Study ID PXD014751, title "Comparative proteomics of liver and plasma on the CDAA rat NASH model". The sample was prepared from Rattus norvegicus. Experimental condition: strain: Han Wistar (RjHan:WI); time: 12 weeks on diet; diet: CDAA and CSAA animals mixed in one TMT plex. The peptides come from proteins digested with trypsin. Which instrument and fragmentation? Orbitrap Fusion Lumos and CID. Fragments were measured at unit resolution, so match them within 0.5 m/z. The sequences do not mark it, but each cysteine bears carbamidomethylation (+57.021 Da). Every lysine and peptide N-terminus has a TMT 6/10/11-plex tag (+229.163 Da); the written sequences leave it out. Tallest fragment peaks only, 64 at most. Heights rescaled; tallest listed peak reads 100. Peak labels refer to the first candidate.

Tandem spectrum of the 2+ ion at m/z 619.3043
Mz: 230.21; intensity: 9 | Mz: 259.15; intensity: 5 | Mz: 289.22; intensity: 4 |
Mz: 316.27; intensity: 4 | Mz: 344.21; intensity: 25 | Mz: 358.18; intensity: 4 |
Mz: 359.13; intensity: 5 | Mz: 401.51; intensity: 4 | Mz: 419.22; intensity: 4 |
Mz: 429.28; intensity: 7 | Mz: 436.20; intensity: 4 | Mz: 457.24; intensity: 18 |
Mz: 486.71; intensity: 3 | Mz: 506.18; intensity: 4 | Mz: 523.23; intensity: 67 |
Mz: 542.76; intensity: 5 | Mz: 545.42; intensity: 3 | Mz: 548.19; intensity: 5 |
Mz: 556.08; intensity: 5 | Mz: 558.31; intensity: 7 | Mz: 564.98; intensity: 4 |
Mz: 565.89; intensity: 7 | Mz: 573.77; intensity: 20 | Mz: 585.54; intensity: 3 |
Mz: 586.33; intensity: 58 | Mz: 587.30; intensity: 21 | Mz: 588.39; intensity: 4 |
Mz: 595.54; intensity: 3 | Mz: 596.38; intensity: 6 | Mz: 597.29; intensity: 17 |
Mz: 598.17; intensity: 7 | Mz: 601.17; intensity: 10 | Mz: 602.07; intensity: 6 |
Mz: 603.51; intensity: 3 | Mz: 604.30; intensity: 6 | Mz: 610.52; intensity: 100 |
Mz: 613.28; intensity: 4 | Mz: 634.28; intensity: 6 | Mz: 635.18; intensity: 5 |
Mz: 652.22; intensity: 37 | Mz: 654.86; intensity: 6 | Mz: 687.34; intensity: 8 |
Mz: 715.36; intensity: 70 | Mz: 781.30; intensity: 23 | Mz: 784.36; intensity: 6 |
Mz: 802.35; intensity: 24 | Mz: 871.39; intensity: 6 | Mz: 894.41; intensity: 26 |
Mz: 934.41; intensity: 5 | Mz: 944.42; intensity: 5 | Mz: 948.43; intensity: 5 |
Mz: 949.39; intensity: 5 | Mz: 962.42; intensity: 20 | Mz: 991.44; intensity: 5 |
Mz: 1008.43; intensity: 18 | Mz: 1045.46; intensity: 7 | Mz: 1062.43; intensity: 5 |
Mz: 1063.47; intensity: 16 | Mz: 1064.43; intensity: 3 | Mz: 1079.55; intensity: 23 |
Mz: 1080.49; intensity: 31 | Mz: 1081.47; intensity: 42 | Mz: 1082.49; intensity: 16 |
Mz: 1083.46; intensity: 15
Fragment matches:
259.15 y2-NH3
316.27 a1
344.21 b1
419.22 y3-NH3
429.28 a2
436.20 y3
457.24 b2
506.18 y4-NH3
523.23 y4
558.31 a3
586.33 b3
587.30 b3 isotope
610.52 parent-H2O++
634.28 y5-H2O
652.22 y5
687.34 a4
715.36 b4
781.30 y6
784.36 b5-H2O
802.35 b5
894.41 y7
934.41 a6
944.42 b6-H2O
962.42 b6
1045.46 b7-H2O
1063.47 b7
1064.43 b7 isotope
Shortlist:
1. NLEESCTR	very high
Mods: only the fixed ones
Molecular formula: C46[13C]4H85N14[15N]O19S
Calculated mass: 1236.5971 Da
Mass error: -2.5 ppm
Intensity explained: 64%
Specificity: one end was not made by the enzyme
Order not fixed by the main ion series: none